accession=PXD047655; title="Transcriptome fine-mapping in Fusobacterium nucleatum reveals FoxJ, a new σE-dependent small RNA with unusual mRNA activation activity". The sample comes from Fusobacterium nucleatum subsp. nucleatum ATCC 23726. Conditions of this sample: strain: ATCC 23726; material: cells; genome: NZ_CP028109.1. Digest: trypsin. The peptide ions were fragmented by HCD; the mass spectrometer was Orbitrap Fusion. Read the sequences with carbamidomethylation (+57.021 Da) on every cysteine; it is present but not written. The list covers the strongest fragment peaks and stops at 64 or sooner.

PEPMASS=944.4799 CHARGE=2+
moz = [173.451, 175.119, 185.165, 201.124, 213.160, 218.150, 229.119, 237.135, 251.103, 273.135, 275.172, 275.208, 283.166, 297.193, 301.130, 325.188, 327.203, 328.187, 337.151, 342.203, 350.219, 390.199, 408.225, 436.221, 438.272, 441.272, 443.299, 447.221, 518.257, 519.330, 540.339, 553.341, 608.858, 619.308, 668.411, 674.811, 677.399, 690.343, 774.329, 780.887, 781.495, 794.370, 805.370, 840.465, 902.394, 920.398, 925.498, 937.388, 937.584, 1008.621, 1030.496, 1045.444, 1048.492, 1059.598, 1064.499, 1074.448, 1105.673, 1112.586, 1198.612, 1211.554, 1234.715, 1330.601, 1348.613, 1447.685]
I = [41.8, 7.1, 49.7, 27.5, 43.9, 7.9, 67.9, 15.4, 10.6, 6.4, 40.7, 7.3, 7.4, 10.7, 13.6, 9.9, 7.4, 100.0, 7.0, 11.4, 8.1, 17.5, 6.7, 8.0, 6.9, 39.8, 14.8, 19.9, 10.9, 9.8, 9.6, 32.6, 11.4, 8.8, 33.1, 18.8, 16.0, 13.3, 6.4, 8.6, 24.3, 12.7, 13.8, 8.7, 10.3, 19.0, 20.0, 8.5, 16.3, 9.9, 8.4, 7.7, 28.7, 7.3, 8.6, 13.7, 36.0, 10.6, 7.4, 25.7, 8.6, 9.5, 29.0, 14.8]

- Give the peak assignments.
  {"y(2)": 218.150, "y(3)": 275.172, "y(4)": 390.199, "y(5)": 447.221, "y(6)": 518.257, "y(7)": 619.308, "y(8)": 690.343, "y(9)": 805.370, "y(10)": 920.398, "y(11)": 1048.492, "y(12)": 1211.554, "y(13)": 1348.613, "y(13)²⁺": 674.811, "y(14)": 1447.685, "y(15)²⁺": 780.887, "b(2)": 229.119, "b(3)": 328.187, "b(4)": 441.272, "b(5)": 540.339, "b(6)": 677.399, "b(7)": 840.465, "b(10)": 1198.612, "y(10)-H2O": 902.394, "y(13)-H2O": 1330.601, "a(2)": 201.124, "LV-CO internal": 185.165, "LV internal": 213.160, "VH internal": 237.135, "HY-CO internal": 273.135, "HY internal": 301.130, "IVH internal": 350.219}

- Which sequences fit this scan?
  DLVIVHYKDDATAGN[Deamidated]GAK
Match probability: 99%

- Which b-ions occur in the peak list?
  b2, b3, b4, b5, b6, b7 and b10.

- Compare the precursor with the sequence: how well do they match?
  With a calculated m/z of 944.4760, the error comes to +4.2 ppm.

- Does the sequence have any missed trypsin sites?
  1 altogether: after K8.